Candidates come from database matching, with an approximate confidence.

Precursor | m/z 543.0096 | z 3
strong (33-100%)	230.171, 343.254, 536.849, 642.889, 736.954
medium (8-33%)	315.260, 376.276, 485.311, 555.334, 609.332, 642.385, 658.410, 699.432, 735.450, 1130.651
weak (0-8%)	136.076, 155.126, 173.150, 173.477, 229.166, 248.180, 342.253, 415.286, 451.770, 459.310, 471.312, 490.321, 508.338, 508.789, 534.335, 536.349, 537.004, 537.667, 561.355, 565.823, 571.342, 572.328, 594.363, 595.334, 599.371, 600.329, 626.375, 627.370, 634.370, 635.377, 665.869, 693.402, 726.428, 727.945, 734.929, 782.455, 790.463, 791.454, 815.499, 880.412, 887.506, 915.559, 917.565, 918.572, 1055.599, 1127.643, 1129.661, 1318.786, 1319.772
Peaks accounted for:
ion	m/z
y1	376.276
y2	490.321
y3	561.355
y4	658.410
y5^2+	508.338
y6^2+	536.849
y7^2+	594.363
y8^2+	642.889
b1	343.254
b3	555.334
b5^2+	485.311
b8^2+	626.375
y8-NH3^2+	634.370
a1	315.260
p-H2O^3+	537.004
GK(+229.16) internal	415.286
PDGK(+229.16) internal	627.370
cleaved tag	230.171
Plausible peptides:
1. (+229.16)-IPDGK(+229.16)PANK(+229.16)	almost certain, 99%
Monoisotopic mass: 1626.0073 Da
Error: -0.2 ppm
Explained intensity: 57%
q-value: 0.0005
Protein match: Soluble inorganic pyrophosphatase 1, chloroplastic (ppa1, Q93Y52)
Position in protein: 231-239
Species: Chlamydomonas reinhardtii
Precursor neutral mass: 1626.007 Da
Stretches of unproven order: none

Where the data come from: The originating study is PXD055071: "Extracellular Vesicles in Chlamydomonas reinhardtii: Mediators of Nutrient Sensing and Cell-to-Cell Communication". The biological material was derived from Chlamydomonas reinhardtii. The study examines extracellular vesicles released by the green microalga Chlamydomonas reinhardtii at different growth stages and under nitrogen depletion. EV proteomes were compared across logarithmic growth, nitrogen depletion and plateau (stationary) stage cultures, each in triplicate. Recorded for this sample: material: extracellular vesicles from culture medium. The digesting enzyme was trypsin. Mass spectrometer: Orbitrap Fusion. Fragmentation method: HCD.